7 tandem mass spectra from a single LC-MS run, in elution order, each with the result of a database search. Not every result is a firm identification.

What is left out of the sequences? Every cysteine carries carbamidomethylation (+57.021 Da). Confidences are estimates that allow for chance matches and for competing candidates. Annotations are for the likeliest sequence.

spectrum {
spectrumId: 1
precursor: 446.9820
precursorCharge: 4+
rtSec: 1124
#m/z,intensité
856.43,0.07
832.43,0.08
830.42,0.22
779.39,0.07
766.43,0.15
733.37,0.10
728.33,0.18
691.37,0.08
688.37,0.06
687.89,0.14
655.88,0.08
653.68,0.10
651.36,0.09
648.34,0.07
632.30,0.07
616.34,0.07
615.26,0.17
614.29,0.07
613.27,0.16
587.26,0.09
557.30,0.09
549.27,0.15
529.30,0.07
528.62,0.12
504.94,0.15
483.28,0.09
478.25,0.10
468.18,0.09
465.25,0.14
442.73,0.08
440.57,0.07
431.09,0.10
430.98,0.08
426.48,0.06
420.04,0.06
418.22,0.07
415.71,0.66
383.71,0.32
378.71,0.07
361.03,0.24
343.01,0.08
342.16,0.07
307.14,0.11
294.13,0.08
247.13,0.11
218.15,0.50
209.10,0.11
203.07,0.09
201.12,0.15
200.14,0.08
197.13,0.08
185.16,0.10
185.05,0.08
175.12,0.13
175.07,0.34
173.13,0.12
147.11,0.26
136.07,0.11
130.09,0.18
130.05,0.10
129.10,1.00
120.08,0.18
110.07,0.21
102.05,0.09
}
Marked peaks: 147.11: y1 +K, 218.15: y2 +A, 733.37: y6, 830.42: y7 +P, 415.71: y7^2+, 465.25: y8^2+ +V, 529.30: y9^2+ +K, 687.89: y12^2+ +GFL, 378.71: y13^4+ +H, 557.30: y15^3+ +SA, 418.22: y15^4+, 203.07: b2 +DS, 468.18: b5 +AHG, 615.26: b6 +F, 728.33: b7 +L, 856.43: b8 +K, 478.25: b9^2+ +V, 129.10: y1-18, 130.09: y1-17, 200.14: y2-18, 201.12: y2-17, 766.43: y7-64, 383.71: y7-64^2+, 655.88: y12-64^2+, 185.05: b2-18, 175.07: a2, 587.26: a6, 430.98: precursor-64^4+, 442.73: precursor-17^4+, 197.13: int. VP, 209.10: int. AH, 342.16: int. HGF, 110.07: Imm-H, 120.08: Imm-F
Best hit: DSAHGFLKVPPRM[Oxidation]DAK, probability 99%

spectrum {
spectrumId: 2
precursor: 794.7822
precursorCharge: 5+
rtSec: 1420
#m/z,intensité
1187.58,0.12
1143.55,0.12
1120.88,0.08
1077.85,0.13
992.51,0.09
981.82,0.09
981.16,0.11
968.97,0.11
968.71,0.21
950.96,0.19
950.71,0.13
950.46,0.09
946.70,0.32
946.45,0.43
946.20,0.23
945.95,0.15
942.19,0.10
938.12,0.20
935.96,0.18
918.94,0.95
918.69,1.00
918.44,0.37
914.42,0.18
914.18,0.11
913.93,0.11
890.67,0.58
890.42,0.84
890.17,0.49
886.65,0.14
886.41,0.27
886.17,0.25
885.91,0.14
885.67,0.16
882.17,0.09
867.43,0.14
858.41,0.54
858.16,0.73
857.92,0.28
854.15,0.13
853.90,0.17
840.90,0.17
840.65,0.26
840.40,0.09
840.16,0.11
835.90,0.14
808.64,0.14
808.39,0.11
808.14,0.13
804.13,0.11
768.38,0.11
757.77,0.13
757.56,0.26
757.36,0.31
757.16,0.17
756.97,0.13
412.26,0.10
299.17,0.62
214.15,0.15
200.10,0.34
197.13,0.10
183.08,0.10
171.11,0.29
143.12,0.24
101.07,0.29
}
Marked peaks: 867.43: y16^2+, 935.96: y17^2+ +H, 992.51: y18^2+ +I, 938.12: y25^3+, 981.16: y26^3+ +E, 1143.55: y30^3+, 171.11: b2 +VA, 299.17: b3 +Q, 412.26: b4 +L, 858.41: y16-18^2+, 143.12: a2, 101.07: Imm-Q
Best hit: VAQLEAQCQEPCKDTVQIHDITGKDCQDIANKGAK via the M+1 peak, probability 40%; alternatively VAQLEAQCQ[Deamidated]EPCKDTVQIHDITGKDCQDIANKGAK, probability 15%; alternatively VAQLEAQ[Deamidated]CQEPCKDTVQIHDITGKDCQDIANKGAK, probability 15%; alternatively VAQLEAQCQEPCKDTVQ[Deamidated]IHDITGKDCQDIANKGAK, probability 15%

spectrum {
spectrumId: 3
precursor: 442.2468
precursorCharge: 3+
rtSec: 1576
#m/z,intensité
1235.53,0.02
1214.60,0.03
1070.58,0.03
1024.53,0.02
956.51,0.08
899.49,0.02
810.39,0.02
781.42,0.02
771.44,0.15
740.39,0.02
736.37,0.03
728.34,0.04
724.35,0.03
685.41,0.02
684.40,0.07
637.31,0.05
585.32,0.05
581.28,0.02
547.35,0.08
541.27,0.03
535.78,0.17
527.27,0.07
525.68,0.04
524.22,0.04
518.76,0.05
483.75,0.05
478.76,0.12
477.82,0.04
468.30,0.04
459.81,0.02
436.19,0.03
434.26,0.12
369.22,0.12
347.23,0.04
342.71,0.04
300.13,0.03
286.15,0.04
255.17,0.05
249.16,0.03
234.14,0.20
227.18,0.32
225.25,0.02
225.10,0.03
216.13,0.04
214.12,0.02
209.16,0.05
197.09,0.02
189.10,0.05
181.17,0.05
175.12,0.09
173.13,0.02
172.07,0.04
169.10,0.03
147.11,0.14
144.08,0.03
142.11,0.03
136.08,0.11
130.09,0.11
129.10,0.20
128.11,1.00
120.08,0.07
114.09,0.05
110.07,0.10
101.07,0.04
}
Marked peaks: 147.11: y1 +K, 234.14: y2 +S, 347.23: y3 +L, 434.26: y4 +S, 547.35: y5 +I, 684.40: y6 +H, 342.71: y6^2+, 771.44: y7 +S, 899.49: y8 +Q, 956.51: y9 +G, 478.76: y9^2+, 1070.58: y10 +N, 535.78: y10^2+, 585.32: y11^2+ +V, 255.17: b2 +[Acetyl]-LV, 129.10: y1-18, 130.09: y1-17, 216.13: y2-18, 527.27: y10-17^2+, 128.11: a1, 227.18: a2, 144.08: int. NG-28, 172.07: int. NG, 214.12: int. VN, 225.10: int. SH, 300.13: int. NGQ, 101.07: Imm-Q, 110.07: Imm-H
Best hit: [Acetyl]-LVNGQSHISLSK, probability 99%

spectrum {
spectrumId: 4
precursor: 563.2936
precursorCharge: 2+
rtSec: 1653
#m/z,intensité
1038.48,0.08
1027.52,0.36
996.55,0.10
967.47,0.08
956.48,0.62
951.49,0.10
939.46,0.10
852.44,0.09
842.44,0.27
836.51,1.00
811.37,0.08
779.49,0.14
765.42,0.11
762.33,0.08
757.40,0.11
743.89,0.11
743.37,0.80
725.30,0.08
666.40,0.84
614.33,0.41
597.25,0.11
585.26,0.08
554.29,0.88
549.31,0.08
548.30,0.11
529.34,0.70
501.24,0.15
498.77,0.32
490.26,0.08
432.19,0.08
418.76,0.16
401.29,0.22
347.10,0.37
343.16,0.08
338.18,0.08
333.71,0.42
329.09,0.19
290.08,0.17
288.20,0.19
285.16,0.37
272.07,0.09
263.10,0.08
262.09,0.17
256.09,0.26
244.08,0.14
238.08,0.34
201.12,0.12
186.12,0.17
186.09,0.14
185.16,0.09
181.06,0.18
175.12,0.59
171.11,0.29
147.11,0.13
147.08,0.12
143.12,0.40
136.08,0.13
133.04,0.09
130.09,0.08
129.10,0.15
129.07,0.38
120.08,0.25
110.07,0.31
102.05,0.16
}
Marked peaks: 175.12: y1 +R, 288.20: y2 +L, 401.29: y3 +L, 529.34: y4 +Q, 666.40: y5 +H, 333.71: y5^2+, 779.49: y6 +L, 836.51: y7 +G, 418.76: y7^2+, 996.55: y8 +C, 498.77: y8^2+, 290.08: b2 +[Acetyl]-SC, 347.10: b3 +G, 597.25: b5 +LH, 725.30: b6 +Q, 490.26: y8-17^2+, 272.07: b2-18, 329.09: b3-18, 102.05: a1, 262.09: a2, 554.29: precursor-18^2+, 143.12: int. GL-28, 171.11: int. GL, 110.07: Imm-H, 133.04: Imm-C(cam)
Best hit: [Acetyl]-SCGLHQLLR, probability 99%

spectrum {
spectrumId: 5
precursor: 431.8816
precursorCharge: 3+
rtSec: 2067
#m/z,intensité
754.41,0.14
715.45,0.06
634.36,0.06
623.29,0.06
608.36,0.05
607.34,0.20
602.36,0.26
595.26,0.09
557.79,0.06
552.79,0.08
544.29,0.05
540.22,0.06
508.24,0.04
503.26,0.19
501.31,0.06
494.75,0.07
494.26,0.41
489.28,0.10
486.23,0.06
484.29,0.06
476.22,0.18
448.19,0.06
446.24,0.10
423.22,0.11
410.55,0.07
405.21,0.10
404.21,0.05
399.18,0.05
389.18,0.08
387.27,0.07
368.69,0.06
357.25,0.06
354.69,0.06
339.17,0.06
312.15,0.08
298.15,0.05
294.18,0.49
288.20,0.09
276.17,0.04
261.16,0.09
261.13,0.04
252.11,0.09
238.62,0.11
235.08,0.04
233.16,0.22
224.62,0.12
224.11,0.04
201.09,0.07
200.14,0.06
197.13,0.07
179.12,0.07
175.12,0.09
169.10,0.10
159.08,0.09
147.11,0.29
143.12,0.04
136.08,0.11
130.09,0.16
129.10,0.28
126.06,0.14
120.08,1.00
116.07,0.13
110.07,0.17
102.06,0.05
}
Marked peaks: 147.11: y1 +K, 294.18: y2 +F, 423.22: y3 +E, 494.26: y4 +A, 607.34: y5 +I, 754.41: y6 +F, 446.24: y7^2+ +H, 503.26: y8^2+ +N, 552.79: y9^2+ +V, 540.22: b4, 129.10: y1-18, 130.09: y1-17, 276.17: y2-18, 405.21: y3-18, 494.75: y8-17^2+, 544.29: y9-17^2+, 339.17: b3-64, 476.22: b4-64, 623.29: b5-64, 261.13: a2, 410.55: precursor-64^3+, 201.09: int. AE, 224.11: int. NH-28, 233.16: int. FI-28, 252.11: int. NH, 261.16: int. FI, 102.06: Imm-E, 110.07: Imm-H, 120.08: Imm-F
Best hit: [Acetyl]-M[Oxidation]VNHFIAEFK, probability 99%

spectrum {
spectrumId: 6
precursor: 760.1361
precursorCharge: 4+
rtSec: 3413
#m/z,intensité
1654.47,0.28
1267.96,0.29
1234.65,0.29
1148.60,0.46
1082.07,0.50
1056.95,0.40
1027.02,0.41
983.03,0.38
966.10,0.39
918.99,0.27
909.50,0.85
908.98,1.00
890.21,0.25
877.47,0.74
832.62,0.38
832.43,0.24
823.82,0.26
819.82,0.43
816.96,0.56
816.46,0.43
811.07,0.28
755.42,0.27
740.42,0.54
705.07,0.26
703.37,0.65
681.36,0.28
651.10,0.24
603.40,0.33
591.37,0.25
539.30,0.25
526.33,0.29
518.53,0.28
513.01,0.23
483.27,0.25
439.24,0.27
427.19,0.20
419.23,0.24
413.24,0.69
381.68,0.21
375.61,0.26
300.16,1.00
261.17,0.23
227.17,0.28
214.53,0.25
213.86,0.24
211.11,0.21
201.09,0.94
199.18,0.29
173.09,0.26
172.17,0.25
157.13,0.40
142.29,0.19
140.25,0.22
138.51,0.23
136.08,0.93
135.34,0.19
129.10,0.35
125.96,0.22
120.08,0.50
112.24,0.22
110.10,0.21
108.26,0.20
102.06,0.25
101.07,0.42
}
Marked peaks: 740.42: y6, 877.47: y7 +H, 439.24: y7^2+, 539.30: y9^2+ +SL, 1148.60: y10 +A, 703.37: y12^2+ +EQ, 816.46: y14^2+ +LL, 908.98: y16^2+ +GQ, 201.09: b2 +EA, 300.16: b3 +V, 413.24: b4 +L, 526.33: b5 +I, 102.06: a1, 173.09: a2, 419.23: int. FVTA, 101.07: Imm-Q, 120.08: Imm-F, 136.08: Imm-Y, 816.96: y14^2+ M+1
Best hit: EAVLIQAGEYM[Oxidation]GQLLEQASLHFFVTAR, probability 90%

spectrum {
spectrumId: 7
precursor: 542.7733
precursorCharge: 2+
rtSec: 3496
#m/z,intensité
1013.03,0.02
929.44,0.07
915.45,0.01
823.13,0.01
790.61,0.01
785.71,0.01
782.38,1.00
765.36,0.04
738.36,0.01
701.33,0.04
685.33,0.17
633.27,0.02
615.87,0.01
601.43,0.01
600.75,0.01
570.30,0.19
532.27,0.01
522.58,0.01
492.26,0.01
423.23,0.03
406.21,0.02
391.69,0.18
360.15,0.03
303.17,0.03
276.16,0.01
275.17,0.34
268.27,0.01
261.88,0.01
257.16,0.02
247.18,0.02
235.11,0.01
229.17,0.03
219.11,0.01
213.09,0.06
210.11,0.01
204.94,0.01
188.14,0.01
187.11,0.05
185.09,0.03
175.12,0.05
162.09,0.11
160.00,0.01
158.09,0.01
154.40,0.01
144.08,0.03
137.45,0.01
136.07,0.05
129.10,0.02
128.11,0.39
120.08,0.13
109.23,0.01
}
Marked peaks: 175.12: y1 +R, 276.16: y2 +T, 423.23: y3 +F, 570.30: y4 +F, 685.33: y5 +D, 782.38: y6 +P, 391.69: y6^2+, 929.44: y7 +F, 303.17: b2 +[Acetyl]-LF, 158.09: y1-17, 406.21: y3-17, 765.36: y6-17, 128.11: a1, 275.17: a2, 185.09: int. PD-28, 213.09: int. PD, 360.15: int. FPD, 120.08: Imm-F
Best hit: [Acetyl]-LFPDFFTR, probability 99%

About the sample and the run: Sample: Homo sapiens. Proteins were digested with trypsin. The fragments were produced by HCD.